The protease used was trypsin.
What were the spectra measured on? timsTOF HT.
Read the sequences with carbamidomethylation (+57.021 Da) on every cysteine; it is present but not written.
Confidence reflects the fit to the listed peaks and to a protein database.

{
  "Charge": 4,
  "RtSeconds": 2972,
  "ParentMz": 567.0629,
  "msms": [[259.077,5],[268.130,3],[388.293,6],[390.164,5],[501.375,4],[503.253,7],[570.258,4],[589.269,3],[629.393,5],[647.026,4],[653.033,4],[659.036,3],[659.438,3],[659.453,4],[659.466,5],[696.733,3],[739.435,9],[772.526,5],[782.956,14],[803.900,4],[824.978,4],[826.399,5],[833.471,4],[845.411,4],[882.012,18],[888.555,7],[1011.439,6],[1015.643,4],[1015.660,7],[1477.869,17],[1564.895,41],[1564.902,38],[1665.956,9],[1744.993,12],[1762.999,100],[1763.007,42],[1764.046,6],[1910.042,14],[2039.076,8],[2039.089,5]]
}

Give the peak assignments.
  388.29 y(3)
  501.38 y(4)
  503.25 b(4)
  629.39 y(11)(2+)
  659.44 y(6)
  739.44 y(13)(2+)
  772.53 y(7)
  782.96 y(14)(2+)
  803.90 b(14)(2+)
  824.98 y(15)-NH3(2+)
  833.47 y(15)(2+)
  845.41 b(8)
  882.01 y(16)(2+)
  1015.64 y(9)
  1477.87 y(13)
  1564.90 y(14)
  1665.96 y(15)
  1744.99 y(16)-H2O
  1763.00 y(16)
  1910.04 y(17)
  2039.08 y(18)

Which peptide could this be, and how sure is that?
1. IIEM(ox)PTSGYIEKDLSAILKK: probable

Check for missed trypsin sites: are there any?
Number missed: 2, directly after K12 and K19.

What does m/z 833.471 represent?
m/z 833.471 corresponds to y(15)(2+), i.e. the last 15 residues (TSGYIEKDLSAILKK), charge 2+.

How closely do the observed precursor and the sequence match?
Referenced to the computed m/z of 567.0657, the error is -5.0 ppm.